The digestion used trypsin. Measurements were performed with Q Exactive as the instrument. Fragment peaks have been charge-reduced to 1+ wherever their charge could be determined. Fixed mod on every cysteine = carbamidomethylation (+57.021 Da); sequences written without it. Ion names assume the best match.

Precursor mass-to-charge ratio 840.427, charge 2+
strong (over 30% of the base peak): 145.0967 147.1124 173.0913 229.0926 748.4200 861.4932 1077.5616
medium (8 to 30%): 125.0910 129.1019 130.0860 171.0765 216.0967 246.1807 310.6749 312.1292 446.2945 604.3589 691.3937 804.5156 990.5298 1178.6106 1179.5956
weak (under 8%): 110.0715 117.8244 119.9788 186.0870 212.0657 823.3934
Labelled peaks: y1-H2O (129.1019) | y1-NH3 (130.0860) | a2 (145.0967) | y1 (147.1124) | b2 (173.0913) | int(AN) (186.0870) | int(NT) (216.0967) | int(NN) (229.0926) | y2 (246.1807) | y4 (446.2945) | y6 (604.3589) | y7 (691.3937) | y8 (748.4200) | y9 (861.4932) | y10 (990.5298) | y11 (1077.5616) | y12 (1178.6106)
First choice: TANNTTSEIGSSASLVK (99%)
Modifications: none | Explained intensity: 84% | Bonds covered: 11 of 16 | Order not fixed by the main ion series: T1-A2, N3-T5, S12-A13, S14-L15